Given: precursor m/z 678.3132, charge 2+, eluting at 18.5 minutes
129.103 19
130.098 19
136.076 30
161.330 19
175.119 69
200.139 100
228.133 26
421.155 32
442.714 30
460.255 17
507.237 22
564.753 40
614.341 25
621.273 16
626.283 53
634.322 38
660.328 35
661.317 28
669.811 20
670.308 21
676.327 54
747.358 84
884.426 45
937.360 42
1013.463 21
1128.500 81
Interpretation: NIDEHASEGVER
Estimated probability: 99%
Modified residues: none
Calculated mass: 1354.6113 Da
Precursor error: +0.4 ppm
Explained intensity: 64%
Cleavages seen: 7 of 11
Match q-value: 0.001
Observed mass: 1354.612 Da
Order not fixed by the main ion series: N1-I2, S7-E8, G9-E11
Ions assigned:
175.119 y1
460.255 y4
676.327 y6
747.358 y7
884.426 y8
442.714 y8++
1013.463 y9
507.237 y9++
1128.500 y10
564.753 y10++
228.133 b2
200.139 a2
669.811 prec-NH3++
670.308 prec-NH3++ 13C

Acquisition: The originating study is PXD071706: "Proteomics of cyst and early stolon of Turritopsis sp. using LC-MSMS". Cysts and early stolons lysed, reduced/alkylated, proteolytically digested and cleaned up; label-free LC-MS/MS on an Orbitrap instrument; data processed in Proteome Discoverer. Conditions of this sample: organism: Turritopsis sp; material: cyst; treatment: mechanical injury. The enzyme used for digestion was trypsin. Mass spectrometer LTQ Orbitrap, fragmentation HCD.